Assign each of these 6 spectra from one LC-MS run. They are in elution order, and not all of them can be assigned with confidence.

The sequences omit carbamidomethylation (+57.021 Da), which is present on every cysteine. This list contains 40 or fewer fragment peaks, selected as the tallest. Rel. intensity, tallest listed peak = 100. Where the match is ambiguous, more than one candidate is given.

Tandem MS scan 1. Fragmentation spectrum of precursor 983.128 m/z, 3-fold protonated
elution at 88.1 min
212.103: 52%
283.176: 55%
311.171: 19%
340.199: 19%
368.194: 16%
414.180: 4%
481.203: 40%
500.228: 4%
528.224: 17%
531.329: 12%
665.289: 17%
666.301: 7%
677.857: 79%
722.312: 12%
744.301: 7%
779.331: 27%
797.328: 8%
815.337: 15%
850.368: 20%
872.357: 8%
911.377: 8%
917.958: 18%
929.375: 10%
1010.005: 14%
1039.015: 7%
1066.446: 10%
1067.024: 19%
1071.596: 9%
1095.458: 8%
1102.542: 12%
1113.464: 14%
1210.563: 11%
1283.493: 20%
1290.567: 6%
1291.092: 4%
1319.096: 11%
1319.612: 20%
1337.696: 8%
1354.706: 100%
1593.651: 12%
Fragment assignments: 531.329 [y5], 1071.596 [y10], 1354.706 [y13 +PGE], 677.857 [y13^2], 917.958 [y19^2], 1010.005 [y21^2 +PS], 1067.024 [y23^2 +GG], 1102.542 [y24^2 +A], 1210.563 [y26^2 +SE], 1319.096 [y28^2 +GC], 212.103 [b3 +GGP], 311.171 [b4 +V], 368.194 [b5 +G], 528.224 [b6 +C], 744.301 [b8 +SE], 815.337 [b9 +A], 872.357 [b10 +G], 929.375 [b11 +G], 1113.464 [b13 +PS], 1593.651 [b19], 1337.696 [y13-17], 797.328 [b9-18], 911.377 [b11-18], 1095.458 [b13-18], 283.176 [a4], 340.199 [a5], 500.228 [a6], 414.180 [int PVGC], 481.203 [int PGGPGD]
Interpretation: GGPVGCSEAGGPSPGGPGDPGEGPRTEGLVSR
P(correct): 0.90
Competing matches: none
Modifications: only the fixed ones
Backbone bonds with an ion: 12 of 31
Order taken from the database: G1-P3, S7-E8, P12-S13, P14-D19, P20-E22, G23-E27, G28-R32

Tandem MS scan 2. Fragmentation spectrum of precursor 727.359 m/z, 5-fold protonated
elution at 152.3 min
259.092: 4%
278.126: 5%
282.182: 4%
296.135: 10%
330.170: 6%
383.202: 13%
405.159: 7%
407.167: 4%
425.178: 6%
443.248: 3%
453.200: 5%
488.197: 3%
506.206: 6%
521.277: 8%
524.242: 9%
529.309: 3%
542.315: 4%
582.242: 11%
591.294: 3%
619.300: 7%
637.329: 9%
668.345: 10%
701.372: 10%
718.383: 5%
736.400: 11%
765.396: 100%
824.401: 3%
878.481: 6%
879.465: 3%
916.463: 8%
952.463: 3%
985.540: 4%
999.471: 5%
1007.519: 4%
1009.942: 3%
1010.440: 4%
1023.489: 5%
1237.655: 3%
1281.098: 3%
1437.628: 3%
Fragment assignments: 521.277 [y4], 668.345 [y5 +F], 765.396 [y6 +P], 383.202 [y6^2], 878.481 [y7 +I], 1007.519 [y8 +E], 296.135 [b3 +GHT], 425.178 [b4 +E], 524.242 [b5 +V], 637.329 [b6 +I], 736.400 [b7 +V], 278.126 [b3-18], 407.167 [b4-18], 718.383 [b7-18], 259.092 [int EE], 405.159 [int PFC], 443.248 [int TEVI], 453.200 [int PPEE], 506.206 [int PFCT], 582.242 [int PPEEE]
Interpretation: GHTEVIVPHLTESYNSHRDPPEEEIPFCTLK isolated at M+1
P(correct): 0.90
Competing matches: none
Modifications: only the fixed ones
Backbone bonds with an ion: 10 of 30
Order taken from the database: G1-T3, P8-E23, C28-K31

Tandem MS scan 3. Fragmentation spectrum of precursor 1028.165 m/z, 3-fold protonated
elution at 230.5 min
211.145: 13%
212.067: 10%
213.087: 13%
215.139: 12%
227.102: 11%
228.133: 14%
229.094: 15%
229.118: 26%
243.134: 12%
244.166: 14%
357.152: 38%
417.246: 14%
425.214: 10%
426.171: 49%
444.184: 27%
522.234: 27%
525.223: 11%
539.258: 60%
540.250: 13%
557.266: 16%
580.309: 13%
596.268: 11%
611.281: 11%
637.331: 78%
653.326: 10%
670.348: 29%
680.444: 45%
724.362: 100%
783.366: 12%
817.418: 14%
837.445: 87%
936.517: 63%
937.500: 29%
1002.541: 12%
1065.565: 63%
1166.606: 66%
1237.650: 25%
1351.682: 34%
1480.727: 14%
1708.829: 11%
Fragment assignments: 417.246 [y3 +LER], 580.309 [y4 +Y], 637.331 [y5 +G], 724.362 [y6 +S], 837.445 [y7 +L], 936.517 [y8 +V], 1065.565 [y9 +E], 1166.606 [y10 +T], 1237.650 [y11 +A], 1351.682 [y12 +N], 1480.727 [y13 +E], 1708.829 [y15 +DL], 229.094 [b2 +NN], 357.152 [b3 +Q], 444.184 [b4 +S], 557.266 [b5 +I], 670.348 [b6 +I], 817.418 [b7 +F], 212.067 [b2-17], 426.171 [b4-18], 539.258 [b5-18], 653.326 [b6-17], 215.139 [int LE-28], 229.118 [int DL], 243.134 [int LE]
Interpretation: NNQSIIFENNQADLENATEVLSGYLER isolated at M+1
P(correct): 0.85
Competing matches: none
Modifications: none
Backbone bonds with an ion: 18 of 26
Order taken from the database: E8-A12, D13-L14, L25-R27

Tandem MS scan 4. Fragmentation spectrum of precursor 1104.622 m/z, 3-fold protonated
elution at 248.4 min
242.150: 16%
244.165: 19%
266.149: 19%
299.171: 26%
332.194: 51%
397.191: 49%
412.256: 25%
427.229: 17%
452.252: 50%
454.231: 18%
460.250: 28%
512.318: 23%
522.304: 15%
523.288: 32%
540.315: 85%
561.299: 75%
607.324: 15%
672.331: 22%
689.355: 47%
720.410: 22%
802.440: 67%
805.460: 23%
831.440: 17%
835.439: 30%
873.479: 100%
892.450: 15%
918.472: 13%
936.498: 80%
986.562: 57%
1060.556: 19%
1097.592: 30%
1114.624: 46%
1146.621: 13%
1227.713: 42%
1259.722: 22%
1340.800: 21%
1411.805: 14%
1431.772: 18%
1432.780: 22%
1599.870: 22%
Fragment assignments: 332.194 [y3 +GQK], 460.250 [y4 +Q], 561.299 [y5 +T], 689.355 [y6 +Q], 802.440 [y7 +L], 873.479 [y8 +A], 986.562 [y9 +L], 1114.624 [y10 +Q], 1227.713 [y11 +L], 1340.800 [y12 +L], 1411.805 [y13 +A], 299.171 [b3 +QGL], 412.256 [b4 +L], 540.315 [b6 +GA], 805.460 [b9 +PPA], 936.498 [b10 +M], 1146.621 [b12 +PL], 1259.722 [b13 +L], 1431.772 [b15 +N(+0.98)G], 1599.870 [b17 +PA], 672.331 [y6-17], 1097.592 [y10-17], 452.252 [b5-17], 522.304 [b6-18], 523.288 [b6-17], 918.472 [b10-18], 512.318 [a6], 242.150 [int LQ], 266.149 [int APP], 397.191 [int PPAM], 607.324 [int PPAMPL], 1432.780 [b15 iso1]
Interpretation: QGLLGAPPAMPLLN(+0.98)GPALSTALLQLALQTQGQK
P(correct): 0.98
Competing matches: none
Modifications: deamidation on N14
Backbone bonds with an ion: 20 of 32
Order taken from the database: Q1-L3, G5-A6, P7-A9, P11-L12, N14-G15, P16-A17, L18-T20, G31-K33

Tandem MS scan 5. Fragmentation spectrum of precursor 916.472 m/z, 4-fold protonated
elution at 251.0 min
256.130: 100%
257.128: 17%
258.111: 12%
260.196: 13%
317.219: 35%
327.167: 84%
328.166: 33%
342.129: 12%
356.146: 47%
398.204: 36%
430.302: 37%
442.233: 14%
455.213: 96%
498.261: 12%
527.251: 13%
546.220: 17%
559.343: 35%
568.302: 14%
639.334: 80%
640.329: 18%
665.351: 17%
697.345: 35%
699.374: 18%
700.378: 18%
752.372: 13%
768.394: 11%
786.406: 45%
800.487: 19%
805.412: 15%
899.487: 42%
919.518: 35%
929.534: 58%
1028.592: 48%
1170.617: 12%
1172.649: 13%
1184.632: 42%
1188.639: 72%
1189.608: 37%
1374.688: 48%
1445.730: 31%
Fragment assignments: 260.196 [y2 +LK], 317.219 [y3 +G], 430.302 [y4 +L], 559.343 [y5 +E], 800.487 [y7 +QL], 929.534 [y8 +E], 1028.592 [y9 +V], 1188.639 [y10 +C], 1374.688 [y11 +W], 1445.730 [y12 +A], 639.334 [b6], 1170.617 [y10-18], 1189.608 [b12-18], 356.146 [int PEE], 455.213 [int PEEV], 665.351 [int PEEVPL]
Interpretation: LAPEEVPLSAEAQ(+0.98)AQQLAQELAWCVEQLELGLK
P(correct): 0.25
Competing matches: LAPEEVPLSAEAQAQ(+0.98)QLAQELAWCVEQLELGLK [0.20]; LAPEEVPLSAEAQAQQLAQ(+0.98)ELAWCVEQLELGLK [0.20]; LAPEEVPLSAEAQAQQ(+0.98)LAQELAWCVEQLELGLK [0.20]
Localization is not certain.

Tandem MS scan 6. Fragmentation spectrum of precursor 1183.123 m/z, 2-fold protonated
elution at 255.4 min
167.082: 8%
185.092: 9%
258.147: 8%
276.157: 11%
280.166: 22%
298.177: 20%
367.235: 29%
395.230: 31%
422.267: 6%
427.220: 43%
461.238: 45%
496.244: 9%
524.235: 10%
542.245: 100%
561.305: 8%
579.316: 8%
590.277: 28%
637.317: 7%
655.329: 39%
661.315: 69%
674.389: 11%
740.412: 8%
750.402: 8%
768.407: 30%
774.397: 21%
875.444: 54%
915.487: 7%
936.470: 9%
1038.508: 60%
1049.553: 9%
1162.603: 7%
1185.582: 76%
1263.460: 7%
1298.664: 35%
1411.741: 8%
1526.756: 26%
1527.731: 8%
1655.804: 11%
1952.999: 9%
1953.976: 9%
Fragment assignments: 276.157 [y2 +EK], 461.238 [y4 +GQ], 590.277 [y5 +E], 661.315 [y6 +A], 774.397 [y7 +I], 875.444 [y8 +T], 1038.508 [y9 +Y], 1185.582 [y10 +F], 1298.664 [y11 +L], 1411.741 [y12 +L], 1526.756 [y13 +D], 1655.804 [y14 +E], 1952.999 [y17 +PSL], 258.147 [y2-18], 395.230 [b4-17], 579.316 [b6-17], 936.470 [b9-17], 1049.553 [b10-17], 167.082 [int PS-18], 185.092 [int PS], 280.166 [int LPS-18], 298.177 [int LPS], 427.220 [int PSLE], 542.245 [int PSLED], 655.329 [int PSLEDL]
Interpretation: QGLLPSLEDLLFYTIAEGQEK isolated at M+1
P(correct): 0.90
Competing matches: none
Modifications: none
Backbone bonds with an ion: 13 of 20
Order taken from the database: Q1-L4, P5-L7, G18-Q19, E20-K21

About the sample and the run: Biological source: Homo sapiens. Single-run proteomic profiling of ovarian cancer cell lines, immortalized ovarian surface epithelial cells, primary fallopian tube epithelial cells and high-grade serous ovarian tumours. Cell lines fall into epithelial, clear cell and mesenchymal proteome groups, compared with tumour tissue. SDS lysis, acetone precipitation, LysC/trypsin digestion, C18 StageTip desalting; single-run 250 min nanoLC gradient on Q Exactive / Q Exactive HF, top-5 HCD, Orbitrap. Proteins were subjected to digestion with trypsin. Acquired with HCD fragmentation.